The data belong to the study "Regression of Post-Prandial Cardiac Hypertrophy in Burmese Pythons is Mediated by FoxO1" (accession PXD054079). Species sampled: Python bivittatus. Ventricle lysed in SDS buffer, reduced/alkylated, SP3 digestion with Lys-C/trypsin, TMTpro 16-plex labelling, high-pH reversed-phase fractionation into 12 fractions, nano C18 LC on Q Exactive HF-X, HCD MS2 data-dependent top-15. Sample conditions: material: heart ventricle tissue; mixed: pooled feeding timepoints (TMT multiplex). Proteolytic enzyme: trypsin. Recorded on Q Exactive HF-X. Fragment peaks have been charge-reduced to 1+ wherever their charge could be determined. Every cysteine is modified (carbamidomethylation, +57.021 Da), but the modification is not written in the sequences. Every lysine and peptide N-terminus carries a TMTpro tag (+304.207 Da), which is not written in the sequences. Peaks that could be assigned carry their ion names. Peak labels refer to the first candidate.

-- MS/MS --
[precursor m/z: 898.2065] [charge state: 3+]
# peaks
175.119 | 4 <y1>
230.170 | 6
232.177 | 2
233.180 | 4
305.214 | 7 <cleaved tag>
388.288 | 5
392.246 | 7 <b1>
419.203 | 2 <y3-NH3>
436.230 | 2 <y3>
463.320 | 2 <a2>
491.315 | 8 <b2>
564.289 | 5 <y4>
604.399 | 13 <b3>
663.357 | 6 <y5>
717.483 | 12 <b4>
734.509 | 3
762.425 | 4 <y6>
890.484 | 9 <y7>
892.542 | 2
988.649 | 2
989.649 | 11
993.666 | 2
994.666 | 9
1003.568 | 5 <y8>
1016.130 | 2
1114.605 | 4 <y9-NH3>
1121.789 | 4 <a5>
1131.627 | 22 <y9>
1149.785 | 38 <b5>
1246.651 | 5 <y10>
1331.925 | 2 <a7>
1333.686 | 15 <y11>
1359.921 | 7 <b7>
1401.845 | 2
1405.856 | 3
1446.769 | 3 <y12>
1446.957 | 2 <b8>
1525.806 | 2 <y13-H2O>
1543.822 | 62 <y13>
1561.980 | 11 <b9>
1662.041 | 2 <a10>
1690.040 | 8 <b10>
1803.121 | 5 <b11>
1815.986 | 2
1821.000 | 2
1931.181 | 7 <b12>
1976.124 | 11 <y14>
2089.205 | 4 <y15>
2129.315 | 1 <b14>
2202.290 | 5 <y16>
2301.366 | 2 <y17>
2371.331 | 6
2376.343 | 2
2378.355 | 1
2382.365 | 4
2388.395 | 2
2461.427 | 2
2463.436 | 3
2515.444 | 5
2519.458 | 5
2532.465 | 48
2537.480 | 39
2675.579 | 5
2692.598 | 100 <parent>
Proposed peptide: SVLLKPISDQIQVVQNFR, probability 0.99
Theoretical neutral mass: 2691.5933 Da
Intensity explained: 70%
Bonds covered: 16 of 17
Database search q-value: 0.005
Organism: Python bivittatus
Neutral mass: 2691.598 Da
Termini: one end was not made by the enzyme
Order taken from the database: N16-F17